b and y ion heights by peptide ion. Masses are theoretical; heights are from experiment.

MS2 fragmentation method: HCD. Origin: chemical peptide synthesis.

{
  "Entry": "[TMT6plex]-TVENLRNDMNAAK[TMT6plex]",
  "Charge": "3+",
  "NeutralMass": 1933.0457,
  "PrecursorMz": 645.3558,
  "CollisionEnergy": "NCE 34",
  "Mz": [331.218, 376.276, 430.286, 447.313, 471.782, 518.350, 528.804, 559.329, 574.806, 586.317, 631.348, 632.393, 651.837, 673.372, 688.369, 708.859, 744.377, 752.891, 763.433, 779.896, 786.456, 802.425, 878.460, 992.503, 1171.627],
  "ab": [20, 46, 14, 30, 16, 26, 6, 21, 2, 100, 20, 23, 5, 28, 17, 12, 6, 6, 40, 7, 11, 14, 5, 9, 2],
  "annotation": ["b1", "y1", "b2", "y2", "b6^2", "y3", "b7^2", "b3", "y8^2", "b8^2", "y9^2", "y4", "b9^2", "b4", "y10^2", "b10^2", "b11^2", "y11^2", "y5", "b12^2", "b5", "y12^2", "y6", "y7", "b8"]
}

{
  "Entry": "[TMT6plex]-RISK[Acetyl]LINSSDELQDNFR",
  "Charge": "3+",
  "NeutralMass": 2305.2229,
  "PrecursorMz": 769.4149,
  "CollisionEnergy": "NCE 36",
  "Mz": [175.119, 193.639, 322.187, 378.750, 435.292, 436.230, 491.834, 548.856, 551.257, 586.387, 592.372, 635.888, 679.316, 693.401, 756.493, 757.922, 792.400, 869.577, 921.442, 936.007, 1036.469, 1096.704, 1123.501, 1210.533, 1324.576],
  "ab": [32, 7, 14, 82, 87, 89, 57, 100, 28, 39, 24, 9, 44, 76, 28, 43, 40, 35, 47, 10, 29, 12, 35, 33, 45],
  "annotation": ["y1", "b1^2", "y2", "b4^2", "b5^2", "y3", "b6^2", "b7^2", "y4", "b3", "b8^2", "b9^2", "y5", "b10^2", "b4", "b11^2", "y6", "b5", "y7", "b14^2", "y8", "b7", "y9", "y10", "y11"]
}

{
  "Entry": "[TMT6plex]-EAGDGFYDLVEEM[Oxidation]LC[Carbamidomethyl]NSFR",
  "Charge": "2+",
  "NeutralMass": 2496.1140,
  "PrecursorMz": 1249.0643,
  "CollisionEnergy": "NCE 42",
  "Mz": [175.119, 322.187, 359.213, 409.219, 430.250, 487.271, 523.262, 602.298, 659.320, 683.293, 796.377, 806.388, 969.452, 1084.479, 1197.562, 1296.631],
  "ab": [49, 17, 97, 14, 30, 19, 8, 100, 24, 8, 12, 30, 10, 47, 11, 4],
  "annotation": ["y1", "y2", "b1", "y3", "b2", "b3", "y4", "b4", "b5", "y5", "y6", "b6", "b7", "b8", "b9", "b10"]
}

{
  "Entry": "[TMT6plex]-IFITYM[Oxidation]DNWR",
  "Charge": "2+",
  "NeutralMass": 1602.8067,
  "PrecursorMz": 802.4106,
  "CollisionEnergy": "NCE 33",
  "Mz": [175.119, 343.254, 475.241, 490.323, 590.268, 603.407, 704.454, 867.518, 900.367, 1001.415, 1014.553, 1114.499, 1129.580, 1261.567],
  "ab": [30, 91, 100, 51, 6, 43, 23, 13, 5, 12, 7, 10, 23, 16],
  "annotation": ["y1", "b1", "y3", "b2", "y4", "b3", "b4", "b5", "y6", "y7", "b6", "y8", "b7", "y9"]
}

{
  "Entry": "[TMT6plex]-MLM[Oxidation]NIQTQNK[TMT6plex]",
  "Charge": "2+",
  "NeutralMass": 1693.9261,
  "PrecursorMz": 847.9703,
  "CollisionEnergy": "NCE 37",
  "Mz": [361.211, 376.276, 474.295, 490.319, 618.377, 621.330, 719.425, 735.373, 847.484, 848.457, 960.568, 976.516, 1074.610, 1319.665],
  "ab": [75, 35, 54, 39, 36, 11, 61, 17, 100, 54, 26, 12, 31, 5],
  "annotation": ["b1", "y1", "b2", "y2", "y3", "b3", "y4", "b4", "y5", "b5", "y6", "b6", "y7", "b9"]
}

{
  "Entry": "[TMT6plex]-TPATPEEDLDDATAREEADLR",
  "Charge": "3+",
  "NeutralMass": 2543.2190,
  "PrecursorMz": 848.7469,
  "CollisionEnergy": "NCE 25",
  "Mz": [175.119, 288.203, 331.218, 474.267, 499.308, 566.291, 600.355, 603.310, 623.805, 737.860, 795.374, 826.451, 859.895, 971.466, 972.943, 1035.987, 1070.520, 1071.505, 1107.511, 1129.019, 1185.561, 1298.631, 1413.658],
  "ab": [4, 100, 20, 2, 2, 15, 6, 1, 11, 11, 2, 2, 2, 2, 3, 4, 6, 3, 18, 73, 2, 3, 4],
  "annotation": ["y1", "y2", "b1", "y4", "b3", "y10^2", "b4", "y5", "y11^2", "y13^2", "y14^2", "b6", "y15^2", "b16^2", "y17^2", "b17^2", "b8", "b18^2", "y20^2", "b19^2", "b20^2", "b10", "b11"]
}

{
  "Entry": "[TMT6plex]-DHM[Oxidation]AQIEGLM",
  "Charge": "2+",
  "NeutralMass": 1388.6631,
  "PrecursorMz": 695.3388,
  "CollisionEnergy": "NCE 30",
  "Mz": [150.058, 263.142, 320.164, 345.197, 414.697, 471.239, 482.256, 535.761, 564.271, 620.813, 629.291, 700.329, 828.387, 941.471, 1070.514, 1127.535],
  "ab": [8, 5, 1, 6, 100, 24, 7, 23, 50, 4, 5, 8, 10, 3, 1, 2],
  "annotation": ["y1", "y2", "y3", "b1", "b5^2", "b6^2", "b2", "b7^2", "b8^2", "b9^2", "b3", "b4", "b5", "b6", "b7", "b8"]
}